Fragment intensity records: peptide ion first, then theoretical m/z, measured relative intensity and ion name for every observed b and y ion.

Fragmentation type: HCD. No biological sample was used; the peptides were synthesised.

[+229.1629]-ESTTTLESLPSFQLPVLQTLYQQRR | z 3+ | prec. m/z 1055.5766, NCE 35
175.119[390] y(1)+
331.220[250] y(2)+
359.213[370] b(1)+
375.704[30] y(5)++
446.245[210] b(2)+
459.279[30] y(3)+
482.770[70] y(7)++
546.799[40] y(8)++
547.292[190] b(3)+
603.341[100] y(9)++
648.340[280] b(4)+
701.402[580] y(11)++
749.388[580] b(5)+
750.401[130] y(5)+
757.944[200] y(12)++
821.973[100] y(13)++
862.472[450] b(6)+
863.485[160] y(6)+
895.507[130] y(14)++
939.023[40] y(15)++
964.532[60] y(7)+
987.550[890] y(16)++
991.515[720] b(7)+
1044.092[140] y(17)++
1078.547[900] b(8)+
1087.608[640] y(18)++
1092.591[110] y(8)+
1152.129[340] y(19)++
1191.631[1000] b(9)+
1205.675[80] y(9)+
1208.671[240] y(20)++
1259.195[280] y(21)++
1309.719[240] y(22)++
1360.243[150] y(23)++
1375.715[70] b(11)+
1401.796[490] y(11)+
1403.759[520] y(24)++
1495.805[200] b(24)++
1514.880[60] y(12)+
1650.842[80] b(13)+
1763.927[70] b(14)+

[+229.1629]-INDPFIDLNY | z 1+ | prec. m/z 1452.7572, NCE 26
343.254[40] b(1)+
457.297[50] b(2)+
572.324[1000] b(3)+
669.377[20] b(4)+
816.445[160] b(5)+
881.440[110] y(7)+
929.529[290] b(6)+
1044.556[600] b(7)+
1110.510[30] y(9)+
1157.640[260] b(8)+
1271.683[250] b(9)+

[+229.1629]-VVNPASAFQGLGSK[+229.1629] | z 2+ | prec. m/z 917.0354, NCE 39
329.239[1000] b(1)+
376.276[280] y(1)+
428.307[640] b(2)+
463.308[160] y(2)+
520.329[450] y(3)+
542.350[740] b(3)+
633.413[130] y(4)+
639.403[80] b(4)+
646.364[30] y(11)++
690.435[410] y(5)+
710.440[140] b(5)+
797.472[140] b(6)+
818.493[150] y(6)+
868.509[120] b(7)+
965.562[190] y(7)+
1015.577[70] b(8)+
1036.599[110] y(8)+
1123.631[140] y(9)+
1143.636[70] b(9)+
1194.668[60] y(10)+
1200.657[50] b(10)+
1291.721[280] y(11)+
1313.741[30] b(11)+
1370.763[10] b(12)+
1405.764[80] y(12)+
1504.832[70] y(13)+

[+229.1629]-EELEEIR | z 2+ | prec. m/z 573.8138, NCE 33
175.119[380] y(1)+
288.203[1000] y(2)+
359.213[80] b(1)+
417.246[100] y(3)+
488.255[120] b(2)+
546.288[10] y(4)+
601.339[90] b(3)+
659.372[40] y(5)+
730.382[180] b(4)+
788.415[30] y(6)+
859.425[350] b(5)+
972.509[40] b(6)+

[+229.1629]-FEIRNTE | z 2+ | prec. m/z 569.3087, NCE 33
148.060[80] y(1)+
249.108[190] y(2)+
363.151[40] y(3)+
377.239[180] b(1)+
388.237[440] b(4)++
445.258[290] b(5)++
495.782[310] b(6)++
506.281[1000] b(2)+
519.252[90] y(4)+
619.365[270] b(3)+
632.336[710] y(5)+
761.379[140] y(6)+

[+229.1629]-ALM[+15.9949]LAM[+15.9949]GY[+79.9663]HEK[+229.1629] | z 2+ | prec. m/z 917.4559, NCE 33
301.207[490] b(1)+
376.276[1000] y(1)+
414.291[440] b(2)+
505.318[310] y(2)+
561.327[340] b(3)+
642.377[230] y(3)+
674.411[160] b(4)+
745.448[230] b(5)+
892.483[60] b(6)+
942.428[310] y(5)+
1089.464[110] y(6)+
1160.501[140] y(7)+
1273.585[80] y(8)+
1420.620[70] y(9)+

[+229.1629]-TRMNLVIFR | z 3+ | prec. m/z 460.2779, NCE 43
175.119[1000] y(1)+
244.163[190] b(2)++
309.683[20] b(3)++
322.187[330] y(2)+
331.218[130] b(1)+
366.705[350] b(4)++
423.247[360] b(5)++
435.271[670] y(3)+
472.781[440] b(6)++
487.319[20] b(2)+
524.808[20] y(8)++
529.323[140] b(7)++
534.340[420] y(4)+
602.857[60] b(8)++
618.359[40] b(3)+
647.424[160] y(5)+
732.402[40] b(4)+
761.467[140] y(6)+
845.486[100] b(5)+
892.507[90] y(7)+
944.555[80] b(6)+

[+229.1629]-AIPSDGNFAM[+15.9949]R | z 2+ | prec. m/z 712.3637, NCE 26
175.119[125] y(1)+
301.207[438] b(1)+
414.291[1000] b(2)+
505.722[31] y(9)++
562.264[16] y(10)++
598.376[16] b(4)+
711.324[391] y(6)+
884.468[78] b(7)+
1010.436[406] y(9)+
1031.536[47] b(8)+
1102.573[62] b(9)+
1123.520[62] y(10)+
1249.608[31] b(10)+

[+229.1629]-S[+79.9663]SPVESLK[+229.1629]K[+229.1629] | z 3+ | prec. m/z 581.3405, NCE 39
367.270[130] y(2)++
376.276[530] y(1)+
397.169[350] b(1)+
423.812[150] y(3)++
467.328[620] y(4)++
484.201[70] b(2)+
531.850[360] y(5)++
629.910[1000] y(7)++
673.426[480] y(8)++
680.322[50] b(4)+
683.873[30] b(8)++
733.534[130] y(2)+
809.364[40] b(5)+
846.618[60] y(3)+
933.650[120] y(4)+
1062.692[110] y(5)+

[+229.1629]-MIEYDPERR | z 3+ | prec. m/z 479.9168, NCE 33
166.114[110] y(2)++
175.119[70] y(1)+
279.161[1000] y(4)++
331.220[20] y(2)+
361.211[70] b(1)+
418.206[40] y(6)++
460.263[10] y(3)+
474.295[80] b(2)+
539.270[10] y(8)++
557.315[40] y(4)+
603.337[140] b(3)+
632.316[10] b(8)++
766.401[30] b(4)+
881.428[290] b(5)+

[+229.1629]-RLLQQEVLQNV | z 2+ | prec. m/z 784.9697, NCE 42
118.086[30] y(1)+
232.129[50] y(2)+
386.271[60] b(1)+
434.782[170] b(5)++
499.303[1000] b(6)++
548.837[300] b(7)++
605.379[110] b(8)++
612.439[50] b(3)+
669.409[50] b(9)++
740.498[60] b(4)+
868.557[50] b(5)+
997.599[290] b(6)+
1096.668[100] b(7)+
1209.752[50] b(8)+
1337.810[10] b(9)+

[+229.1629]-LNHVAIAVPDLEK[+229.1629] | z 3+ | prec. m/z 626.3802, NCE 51
297.682[620] b(3)++
343.254[280] b(1)+
347.216[180] b(4)++
376.276[190] y(1)+
382.734[140] b(5)++
457.297[1000] b(2)+
505.318[100] y(2)+
594.356[840] b(3)+
618.402[90] y(3)+
693.424[80] b(4)+
733.429[50] y(4)+
764.462[80] b(5)+
830.482[50] y(5)+
877.546[10] b(6)+